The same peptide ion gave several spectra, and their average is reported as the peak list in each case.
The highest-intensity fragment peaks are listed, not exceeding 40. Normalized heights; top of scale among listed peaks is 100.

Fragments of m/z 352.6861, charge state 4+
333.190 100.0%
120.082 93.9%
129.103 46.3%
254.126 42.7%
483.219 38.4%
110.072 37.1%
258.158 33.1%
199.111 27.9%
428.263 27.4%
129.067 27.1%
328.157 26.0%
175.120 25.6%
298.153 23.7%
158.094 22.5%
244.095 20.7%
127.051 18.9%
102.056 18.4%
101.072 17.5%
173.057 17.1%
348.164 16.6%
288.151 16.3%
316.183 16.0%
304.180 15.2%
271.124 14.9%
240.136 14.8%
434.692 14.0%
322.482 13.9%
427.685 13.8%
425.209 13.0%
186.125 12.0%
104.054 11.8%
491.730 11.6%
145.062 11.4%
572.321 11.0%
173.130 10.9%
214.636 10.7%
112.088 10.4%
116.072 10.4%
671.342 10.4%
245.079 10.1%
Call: AGDEGKLFGSIGTR (confidence 0.90)
Modifications: none
Monoisotopic mass: 1406.7154 Da
Interpreted peaks: y1 175.120, y3 333.190, b2 129.067, b3 244.095, b7 671.342, y1-NH3 158.094, y2-H2O 258.158, y4-H2O 428.263, y4-H2O 2+ 214.636, y6-H2O 572.321, a2 101.072, internal GS-H2O 127.051, internal GS 145.062, internal GD 173.057, internal GK 186.125, internal DE 245.079, E immonium 102.056, R-NH3 immonium 112.088, F immonium 120.082

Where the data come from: Sample organism: Escherichia coli. Precursors were fragmented using HCD.